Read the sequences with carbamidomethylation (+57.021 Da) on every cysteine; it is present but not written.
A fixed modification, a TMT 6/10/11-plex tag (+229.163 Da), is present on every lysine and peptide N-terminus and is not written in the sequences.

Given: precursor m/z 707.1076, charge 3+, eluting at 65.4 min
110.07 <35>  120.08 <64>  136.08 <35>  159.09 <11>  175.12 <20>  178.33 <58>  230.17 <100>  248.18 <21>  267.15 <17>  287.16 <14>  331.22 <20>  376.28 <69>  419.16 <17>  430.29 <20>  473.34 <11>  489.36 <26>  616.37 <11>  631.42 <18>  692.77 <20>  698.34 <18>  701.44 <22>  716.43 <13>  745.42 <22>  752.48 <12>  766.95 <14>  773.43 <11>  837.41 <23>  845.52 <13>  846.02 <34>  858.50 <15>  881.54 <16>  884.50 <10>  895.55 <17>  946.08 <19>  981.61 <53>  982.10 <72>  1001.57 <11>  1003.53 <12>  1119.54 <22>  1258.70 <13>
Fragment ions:
y1	376.28
y2	489.36
y7²⁺	631.42
y9²⁺	752.48
y10²⁺	845.52
b1	331.22
b2	430.29
b3	616.37
b4	745.42
b5	858.50
precursor-NH3³⁺	701.44
immonium W	159.09
whole tag	230.17
Likeliest peptide: TVWEISQKTVLK, 99%
Mods: only the fixed ones
Molecular formula: C90[13C]12H170N19[15N]3O25
Precursor mass error: -0.5 ppm
Share of listed intensity explained: 35%
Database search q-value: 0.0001
Protein match: Ribonucleoside-diphosphate reductase large subunit (RRM1, P23921)
Precursor neutral mass: 2118.301 Da
Order taken from the database: S6-V10

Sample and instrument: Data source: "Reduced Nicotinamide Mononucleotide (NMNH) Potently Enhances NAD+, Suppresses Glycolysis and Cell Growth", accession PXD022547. Sample organism: Homo sapiens. Digestion protease: trypsin. The mass spectrometer used was Orbitrap Fusion Lumos, with HCD as the fragmentation method.